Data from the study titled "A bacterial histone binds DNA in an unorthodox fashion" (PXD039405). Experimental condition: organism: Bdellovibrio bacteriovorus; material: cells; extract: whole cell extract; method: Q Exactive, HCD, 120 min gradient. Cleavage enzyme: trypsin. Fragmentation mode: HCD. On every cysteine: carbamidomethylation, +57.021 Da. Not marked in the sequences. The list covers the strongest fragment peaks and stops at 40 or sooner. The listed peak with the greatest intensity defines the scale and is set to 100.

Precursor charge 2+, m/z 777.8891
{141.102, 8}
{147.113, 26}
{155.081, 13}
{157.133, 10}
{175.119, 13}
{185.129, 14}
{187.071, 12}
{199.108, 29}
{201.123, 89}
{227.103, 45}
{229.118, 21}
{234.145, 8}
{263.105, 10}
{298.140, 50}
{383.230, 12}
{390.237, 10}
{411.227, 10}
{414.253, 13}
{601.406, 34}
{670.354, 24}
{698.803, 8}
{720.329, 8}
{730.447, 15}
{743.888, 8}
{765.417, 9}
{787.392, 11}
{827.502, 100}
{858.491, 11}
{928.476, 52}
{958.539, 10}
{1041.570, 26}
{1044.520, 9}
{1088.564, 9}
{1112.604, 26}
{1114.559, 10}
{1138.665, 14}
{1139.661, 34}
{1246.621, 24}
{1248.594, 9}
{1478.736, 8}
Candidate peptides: {"TDPEAIYDLFGVSK": "high, 99%"}
PTMs: none; Theoretical neutral mass: 1553.7613 Da; Cleavages seen: 7 of 13; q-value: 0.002; Protein match: GntR family transcriptional regulator (B9G79_11780, A0A1Z3NDF8); Location: 236-249; Species: Bdellovibrio bacteriovorus; Order taken from the database: T1-E4, D8-F10, G11-V12
Fragment ions: y1 = 147.11, y2 = 234.15, y4 = 390.24, y7 = 765.42, y8 = 928.48, y9 = 1041.57, y10 = 1112.60